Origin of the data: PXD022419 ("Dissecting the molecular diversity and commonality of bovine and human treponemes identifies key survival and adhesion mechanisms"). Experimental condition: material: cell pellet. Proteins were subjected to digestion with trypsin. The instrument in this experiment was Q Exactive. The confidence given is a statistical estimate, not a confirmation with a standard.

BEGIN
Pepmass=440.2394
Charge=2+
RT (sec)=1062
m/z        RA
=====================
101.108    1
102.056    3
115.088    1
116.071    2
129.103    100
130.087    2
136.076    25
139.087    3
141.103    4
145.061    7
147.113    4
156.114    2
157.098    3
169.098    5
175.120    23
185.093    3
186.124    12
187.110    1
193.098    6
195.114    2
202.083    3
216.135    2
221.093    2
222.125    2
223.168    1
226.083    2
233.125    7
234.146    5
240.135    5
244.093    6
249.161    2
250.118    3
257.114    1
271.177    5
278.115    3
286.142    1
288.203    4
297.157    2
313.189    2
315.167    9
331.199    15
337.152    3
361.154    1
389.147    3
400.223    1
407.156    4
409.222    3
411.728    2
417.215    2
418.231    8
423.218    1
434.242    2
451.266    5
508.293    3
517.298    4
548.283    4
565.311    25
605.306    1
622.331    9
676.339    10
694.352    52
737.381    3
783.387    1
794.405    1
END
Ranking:
#1 GKENYLR - near certain
Modified residues: none
Formula: C38H62N12O12
Calculated monoisotopic mass: 878.4610 Da
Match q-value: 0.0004
Protein: Elongation factor P (efp, A0A0B7GVF3)
Protein positions: 100-106
Residues the ladder does not order: none
Fragment assignments: imm(K) 101.11, imm(E) 102.06, imm(Y) 136.08, b2-NH3 169.10, y1 175.12, b2 186.12, int(EN-H2O) 226.08, int(EN) 244.09, int(NY-CO) 250.12, y2-NH3 271.18, int(NY) 278.12, y2 288.20, b3-H2O 297.16, b3 315.17, int(ENY-H2O) 389.15, int(ENY) 407.16, y6++ 411.73, y3-NH3 434.24, y3 451.27, y4-NH3 548.28, y4 565.31, y5-H2O 676.34, y5 694.35
Apparently also in the isolation window: SGGYVSPSK, charge 2, m/z 441.22; its peaks: b2 145.06, y1 147.11, b3 202.08, y2 234.15, y3 331.20, y4 418.23, y5 517.30, y7 737.38, y8 794.41